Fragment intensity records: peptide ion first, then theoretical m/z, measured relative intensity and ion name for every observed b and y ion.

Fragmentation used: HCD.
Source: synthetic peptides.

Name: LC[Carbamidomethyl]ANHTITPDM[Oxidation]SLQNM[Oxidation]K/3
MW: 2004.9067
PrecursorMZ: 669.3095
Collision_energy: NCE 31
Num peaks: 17
147.1128 367 y1
274.1220 343 b2
294.1482 235 y2
349.1580 282 b6²⁺
408.1911 416 y3
536.2497 405 y4
548.2441 999 y9²⁺
596.2609 319 b5
649.3338 416 y5
679.2974 282 b12²⁺
697.3086 408 b6
736.3658 588 y6
810.3927 445 b7
883.4012 323 y7
911.4404 630 b8
998.4282 255 y8
1095.4810 298 y9

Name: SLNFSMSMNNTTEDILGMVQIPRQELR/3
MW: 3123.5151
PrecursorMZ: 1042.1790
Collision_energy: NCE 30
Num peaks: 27
175.1190 176 y1
201.1234 267 b2
288.2030 160 y2
315.1663 394 b3
399.7327 71 y6²⁺
462.2347 115 b4
520.3040 36 y8²⁺
549.2667 91 b5
569.8382 79 y9²⁺
635.3585 23 y10²⁺
663.8691 163 y11²⁺
680.3073 27 b6
720.4112 93 y12²⁺
776.9532 365 y13²⁺
798.4581 30 y6
834.4667 131 y14²⁺
898.9880 93 y15²⁺
949.5118 227 y16²⁺
1000.0357 268 y17²⁺
1057.0571 288 y18²⁺
1114.0786 537 y19²⁺
1179.5989 446 y20²⁺
1223.1149 999 y21²⁺
1288.6351 502 y22²⁺
1332.1511 637 y23²⁺
1405.6853 194 y24²⁺
1462.7068 71 y25²⁺

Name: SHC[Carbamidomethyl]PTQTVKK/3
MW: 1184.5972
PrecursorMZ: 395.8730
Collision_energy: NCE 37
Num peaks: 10
147.1128 221 y1
225.0982 999 b2
238.1656 24 y4²⁺
275.2078 335 y2
292.1183 72 b5²⁺
374.2762 102 y3
385.1289 863 b3
475.3239 131 y4
603.3824 34 y5
704.4301 41 y6

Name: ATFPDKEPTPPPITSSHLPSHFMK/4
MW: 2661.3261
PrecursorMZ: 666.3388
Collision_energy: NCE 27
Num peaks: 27
147.1128 65 y1
173.0921 110 b2
278.1533 20 y2
320.1605 34 b3
373.6863 25 y6²⁺
443.7189 32 b8²⁺
494.2427 47 b9²⁺
494.5905 42 y13³⁺
526.9414 156 y14³⁺
559.2924 999 y15³⁺
562.2806 25 y4
636.3137 49 y11²⁺
649.3126 77 y5
711.0383 41 y19³⁺
741.3821 226 y13²⁺
746.3654 304 y6
749.3807 24 y20³⁺
781.7316 309 y21³⁺
789.3777 147 b7
789.9085 534 y14²⁺
790.4037 489 b15²⁺
830.7544 188 y22³⁺
838.4349 800 y15²⁺
859.4495 52 y7
864.4370 42 y23³⁺
937.4851 118 y17²⁺
987.4782 327 b9

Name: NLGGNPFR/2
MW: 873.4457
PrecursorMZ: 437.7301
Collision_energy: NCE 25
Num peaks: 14
175.1190 12 y1
228.1343 150 b2
267.1452 2 y4²⁺
285.1557 12 b3
322.1874 2 y2
324.1666 2 y6²⁺
342.1772 5 b4
380.7086 44 y7²⁺
419.2401 94 y3
456.2201 4 b5
533.2831 21 y4
590.3045 88 y5
647.3260 999 y6
760.4100 23 y7

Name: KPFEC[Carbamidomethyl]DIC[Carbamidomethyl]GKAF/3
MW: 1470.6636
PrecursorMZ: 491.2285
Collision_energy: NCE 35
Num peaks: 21
166.0863 885 y1
183.1128 58 y3²⁺
226.1550 273 b2
237.1234 90 y2
251.6366 29 b4²⁺
291.6389 164 y5²⁺
331.6520 44 b5²⁺
348.1809 21 y6²⁺
365.2183 158 y3
373.2234 163 b3
389.1654 60 b6²⁺
422.2398 416 y4
485.7097 9 y8²⁺
502.2660 238 b4
582.2704 804 y5
653.7996 15 b11²⁺
662.2966 154 b5
695.3545 45 y6
777.3236 999 b6
810.3815 10 y7
890.4077 103 b7

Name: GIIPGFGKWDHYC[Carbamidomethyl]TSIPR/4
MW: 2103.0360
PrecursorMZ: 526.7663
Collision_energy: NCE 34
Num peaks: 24
171.1128 195 b2
175.1190 141 y1
272.1717 140 y2
284.1969 51 b3
385.2558 54 y3
448.7184 51 y7²⁺
472.2878 61 y4
517.2478 120 y8²⁺
556.2646 102 y13³⁺
573.3355 197 y5
575.2719 103 y14³⁺
607.6227 999 y15³⁺
645.3174 54 y16³⁺
667.8010 99 y10²⁺
731.8484 68 y11²⁺
733.3661 311 y6
760.3592 250 y12²⁺
833.8934 131 y13²⁺
862.4041 420 y14²⁺
896.4294 180 y7
910.9305 133 y15²⁺
1033.4884 85 y8
1148.5153 49 y9
1334.5946 51 y10